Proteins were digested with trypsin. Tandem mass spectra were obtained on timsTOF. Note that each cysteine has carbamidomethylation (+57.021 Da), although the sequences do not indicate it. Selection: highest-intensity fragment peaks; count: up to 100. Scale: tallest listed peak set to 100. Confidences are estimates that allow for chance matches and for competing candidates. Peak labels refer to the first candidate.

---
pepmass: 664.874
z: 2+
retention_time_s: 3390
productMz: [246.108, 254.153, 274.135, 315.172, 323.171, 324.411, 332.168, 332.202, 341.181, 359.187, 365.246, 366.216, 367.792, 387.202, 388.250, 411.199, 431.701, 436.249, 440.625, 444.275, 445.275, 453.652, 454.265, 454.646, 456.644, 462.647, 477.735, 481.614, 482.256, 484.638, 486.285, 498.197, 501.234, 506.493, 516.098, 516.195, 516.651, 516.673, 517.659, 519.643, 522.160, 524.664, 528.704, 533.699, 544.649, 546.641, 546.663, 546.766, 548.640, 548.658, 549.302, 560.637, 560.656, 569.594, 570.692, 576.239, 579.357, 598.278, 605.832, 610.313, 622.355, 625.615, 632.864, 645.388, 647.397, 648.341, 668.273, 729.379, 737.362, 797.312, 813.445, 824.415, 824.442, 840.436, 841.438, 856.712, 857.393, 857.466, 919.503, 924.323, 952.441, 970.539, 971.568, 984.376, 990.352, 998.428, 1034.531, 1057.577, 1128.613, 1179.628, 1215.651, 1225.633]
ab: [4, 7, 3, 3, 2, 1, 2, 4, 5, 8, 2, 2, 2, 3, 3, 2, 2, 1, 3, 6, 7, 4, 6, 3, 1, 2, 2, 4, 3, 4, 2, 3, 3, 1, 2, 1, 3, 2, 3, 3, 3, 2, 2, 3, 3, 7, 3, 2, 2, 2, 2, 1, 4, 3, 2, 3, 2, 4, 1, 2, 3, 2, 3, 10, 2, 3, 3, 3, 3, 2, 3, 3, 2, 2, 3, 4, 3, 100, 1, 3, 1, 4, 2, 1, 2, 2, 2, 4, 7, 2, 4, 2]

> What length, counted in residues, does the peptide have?
Number of residues: 13.

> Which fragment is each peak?
y3 +QLK: 388.25
y4 +G: 445.28
y6 +TV: 645.39
y8 +PD: 857.47
y9 +L: 970.54
y10 +S: 1057.58
y11 +A: 1128.61
y12 +S: 1215.65
b4: 359.19
y8-NH3: 840.44
b3-H2O: 254.15
b4-H2O: 341.18
b5-H2O: 454.27
int. SAS: 246.11
int. PDTVGQ: 598.28

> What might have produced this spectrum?
1. LSASLPDTVGQLK [confident]

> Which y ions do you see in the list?
y3, y4, y6, y8, y9, y10, y11 and y12.

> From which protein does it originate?
Ubiquitin domain-containing protein 1 (UBTD1, Q3ZBQ1), residues 163 to 175.

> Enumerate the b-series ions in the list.
b4.

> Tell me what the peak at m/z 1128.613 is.
Assignment for m/z 1128.613: y11, i.e. the last 11 residues (ASLPDTVGQLK), charge 1+.